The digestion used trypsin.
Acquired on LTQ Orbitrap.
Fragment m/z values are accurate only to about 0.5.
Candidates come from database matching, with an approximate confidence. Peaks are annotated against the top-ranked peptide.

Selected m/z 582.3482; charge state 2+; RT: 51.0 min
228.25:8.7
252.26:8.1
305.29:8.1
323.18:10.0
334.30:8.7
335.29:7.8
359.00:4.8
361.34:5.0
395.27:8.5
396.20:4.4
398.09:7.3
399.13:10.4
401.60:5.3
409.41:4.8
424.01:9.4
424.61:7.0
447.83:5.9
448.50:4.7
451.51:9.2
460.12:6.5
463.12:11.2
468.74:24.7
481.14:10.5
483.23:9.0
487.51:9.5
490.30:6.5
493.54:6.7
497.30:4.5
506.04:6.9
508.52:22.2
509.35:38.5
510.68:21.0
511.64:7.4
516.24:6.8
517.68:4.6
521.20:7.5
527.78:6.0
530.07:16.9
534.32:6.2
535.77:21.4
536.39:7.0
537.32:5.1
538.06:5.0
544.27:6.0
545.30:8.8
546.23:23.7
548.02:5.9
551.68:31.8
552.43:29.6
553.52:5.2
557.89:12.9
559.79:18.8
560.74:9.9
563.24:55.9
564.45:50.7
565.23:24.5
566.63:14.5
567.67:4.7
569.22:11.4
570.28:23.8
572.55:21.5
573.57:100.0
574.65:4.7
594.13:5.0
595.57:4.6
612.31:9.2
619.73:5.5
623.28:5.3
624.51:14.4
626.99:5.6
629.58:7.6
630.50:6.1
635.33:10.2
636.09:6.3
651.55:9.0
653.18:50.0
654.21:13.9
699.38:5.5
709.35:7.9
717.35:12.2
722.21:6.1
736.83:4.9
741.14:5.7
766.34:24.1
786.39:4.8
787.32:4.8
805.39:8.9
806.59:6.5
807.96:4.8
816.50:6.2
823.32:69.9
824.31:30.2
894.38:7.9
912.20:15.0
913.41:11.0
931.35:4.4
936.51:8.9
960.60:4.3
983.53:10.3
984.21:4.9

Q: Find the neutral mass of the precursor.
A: First m/z − 1.00728, then × 2: 1162.682 Da.

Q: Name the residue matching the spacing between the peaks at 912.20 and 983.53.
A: The gap amounts to 71.33; the matching residue is alanine (A) at residue mass 71.04.

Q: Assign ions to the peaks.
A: y2 = 252.26, y4 = 424.01, y5 = 552.43, y6 = 653.18, y7 = 766.34, y8 = 823.32, y9 = 936.51, y9++ = 468.74, b5 = 398.09, b7 = 612.31, b10 = 912.20, b11 = 983.53, y10-H2O++ = 509.35, b7-H2O = 594.13, b8-H2O = 722.21, b10-H2O = 894.38, y3 or b4-H2O = 323.18, p-H2O++ = 573.57, y5 isotope = 553.52, y6 isotope = 654.21, y8 isotope = 824.31

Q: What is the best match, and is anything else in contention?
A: AGVIGLTQTAAR[Label:13C(6)] (almost certain)

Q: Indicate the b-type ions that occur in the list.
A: b5, b7, b10 and b11.

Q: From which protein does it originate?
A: (3R)-3-hydroxyacyl-CoA dehydrogenase (Hsd17b8, P50171), residues 172 to 183.